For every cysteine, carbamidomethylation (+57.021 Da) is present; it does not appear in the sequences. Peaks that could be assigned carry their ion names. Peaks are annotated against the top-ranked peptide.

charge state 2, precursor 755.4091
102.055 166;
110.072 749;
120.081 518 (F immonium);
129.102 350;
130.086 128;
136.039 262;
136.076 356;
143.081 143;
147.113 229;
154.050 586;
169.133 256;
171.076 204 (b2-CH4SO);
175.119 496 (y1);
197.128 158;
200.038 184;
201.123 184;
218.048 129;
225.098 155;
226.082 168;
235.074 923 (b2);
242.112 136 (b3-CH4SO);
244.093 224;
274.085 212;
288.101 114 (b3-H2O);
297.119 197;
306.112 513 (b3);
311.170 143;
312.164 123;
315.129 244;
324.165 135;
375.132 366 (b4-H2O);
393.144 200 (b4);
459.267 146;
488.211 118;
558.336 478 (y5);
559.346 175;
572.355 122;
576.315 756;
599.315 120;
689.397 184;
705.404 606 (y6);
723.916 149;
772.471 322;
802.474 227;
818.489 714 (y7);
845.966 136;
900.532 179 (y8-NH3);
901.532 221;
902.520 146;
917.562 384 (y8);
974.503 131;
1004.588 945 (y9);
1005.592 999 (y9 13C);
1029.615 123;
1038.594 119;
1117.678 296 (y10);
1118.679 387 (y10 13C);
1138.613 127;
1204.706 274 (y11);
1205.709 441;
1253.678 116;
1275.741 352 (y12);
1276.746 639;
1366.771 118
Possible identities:
1. SM(ox)ASLSVLFGQVVR [99%]
Calculated mass: 1508.8021 Da
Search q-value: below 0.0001
Protein match: Mitochondrial potassium channel ATP-binding subunit (Abcb8, Q9CXJ4)
Organism: Mus musculus
Neutral mass: 1508.804 Da

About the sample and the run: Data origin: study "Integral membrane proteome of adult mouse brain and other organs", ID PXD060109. Material from Mus musculus was analysed. Recorded for this sample: genotype: wild type; material: heart; extract: integral membrane fraction (carbonate-extracted); time: adult. The proteins were cleaved with trypsin.